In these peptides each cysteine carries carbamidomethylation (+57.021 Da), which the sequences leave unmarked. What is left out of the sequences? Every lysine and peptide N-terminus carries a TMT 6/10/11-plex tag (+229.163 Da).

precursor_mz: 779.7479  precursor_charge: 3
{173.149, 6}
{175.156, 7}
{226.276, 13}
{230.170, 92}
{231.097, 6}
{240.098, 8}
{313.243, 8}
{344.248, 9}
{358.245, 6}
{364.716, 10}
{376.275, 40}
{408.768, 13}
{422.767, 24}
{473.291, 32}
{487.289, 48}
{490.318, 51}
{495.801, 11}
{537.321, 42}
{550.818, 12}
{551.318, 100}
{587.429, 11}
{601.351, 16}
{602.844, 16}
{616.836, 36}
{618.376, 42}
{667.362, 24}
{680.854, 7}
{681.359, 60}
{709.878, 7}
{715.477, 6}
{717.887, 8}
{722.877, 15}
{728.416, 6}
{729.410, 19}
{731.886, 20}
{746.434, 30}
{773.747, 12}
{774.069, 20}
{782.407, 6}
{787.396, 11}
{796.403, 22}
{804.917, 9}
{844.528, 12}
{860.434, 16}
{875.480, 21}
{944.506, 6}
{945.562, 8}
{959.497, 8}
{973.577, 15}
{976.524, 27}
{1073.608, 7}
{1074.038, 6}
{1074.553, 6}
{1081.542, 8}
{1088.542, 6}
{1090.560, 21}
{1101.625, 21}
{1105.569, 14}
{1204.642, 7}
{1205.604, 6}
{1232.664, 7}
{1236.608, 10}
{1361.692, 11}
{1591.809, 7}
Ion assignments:
ion	m/z
cleaved tag	230.170
internal-ET	231.097
b2++	358.245
y1	376.275
b3++	422.767
y2-NH3	473.291
b4++	487.289
y2	490.318
b5++	551.318
b1	587.429
y3-NH3	601.351
b6++	616.836
y3	618.376
b7++	681.359
b8-H2O++	722.877
y4-NH3	729.410
b8++	731.886
y4	746.434
prec-H2O+++	773.747
prec-NH3+++	774.069
b9-H2O++	787.396
b9++	796.403
b3	844.528
b10++	860.434
y5	875.480
y6-NH3	959.497
b4	973.577
y6	976.524
y7-NH3	1088.542
b5	1101.625
y7	1105.569
b6	1232.664
y8	1236.608
b9	1591.809
Peptide call: KQEEQMETEQQNK (confidence 0.99)
Monoisotopic mass: 2336.2251 Da | Matched intensity: 74% | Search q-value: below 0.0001 | From protein: PC4 and SFRS1-interacting protein (PSIP1, O75475) | Protein positions: 317-329 | Observed mass: 2336.222 Da | Residues whose order the peaks leave open: none

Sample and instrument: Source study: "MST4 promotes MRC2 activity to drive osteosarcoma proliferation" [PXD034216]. Origin (species): Homo sapiens. Recorded for this sample: strain: SaOS-2; material: osteosarcoma cells; tmt mix: MST4 overexpression and empty vector control, three replicates each. The sample was digested using trypsin. Acquisition details: instrument Orbitrap Fusion, fragmentation HCD.